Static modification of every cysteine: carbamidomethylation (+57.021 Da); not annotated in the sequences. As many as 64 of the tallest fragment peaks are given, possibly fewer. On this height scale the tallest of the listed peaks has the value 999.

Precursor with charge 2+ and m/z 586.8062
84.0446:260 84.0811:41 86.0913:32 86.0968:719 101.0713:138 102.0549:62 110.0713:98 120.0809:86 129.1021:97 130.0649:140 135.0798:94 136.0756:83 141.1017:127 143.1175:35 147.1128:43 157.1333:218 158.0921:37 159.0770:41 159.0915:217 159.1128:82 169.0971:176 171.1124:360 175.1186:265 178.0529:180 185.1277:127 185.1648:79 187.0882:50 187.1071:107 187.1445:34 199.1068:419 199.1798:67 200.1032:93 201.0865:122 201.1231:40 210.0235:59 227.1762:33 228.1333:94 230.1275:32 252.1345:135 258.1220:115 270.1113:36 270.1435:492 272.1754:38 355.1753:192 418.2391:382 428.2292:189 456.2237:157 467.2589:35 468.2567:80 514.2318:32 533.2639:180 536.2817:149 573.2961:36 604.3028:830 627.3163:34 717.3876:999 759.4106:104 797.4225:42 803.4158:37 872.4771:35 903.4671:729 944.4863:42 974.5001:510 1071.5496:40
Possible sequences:
  TPAWLADTAAR [high]
PTMs: none; Calculated monoisotopic mass: 1171.5986 Da; Precursor mass error: -0.6 ppm; Share of listed intensity explained: 74%; Species: Amycolatopsis mediterranei; Observed mass: 1171.598 Da; Order not shown by the fragments: T8-A10
What each peak is: y1 175.1186 | y4 418.2391 | y5 533.2639 | y6 604.3028 | y7 717.3876 | y8 903.4671 | y9 974.5001 | y10 1071.5496 | y10^2+ 536.2817 | b2 199.1068 | b3 270.1435 | b4 456.2237 | y1-NH3 158.0921 | b3-H2O 252.1345 | a2 171.1124 | a4 428.2292 | internal-PA-CO 141.1017 | internal-LA-CO 157.1333 | internal-PA 169.0971 | internal-LA 185.1277 | internal-AW-CO 230.1275 | internal-AW 258.1220 | internal-PAW 355.1753 | internal-PAWL 468.2567 | Imm-L/I 86.0968 | Imm-W 159.0915

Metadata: Species: Amycolatopsis mediterranei S699. Conditions of this sample: material: cells. Proteolytic enzyme: trypsin. The instrument in this experiment was Q Exactive.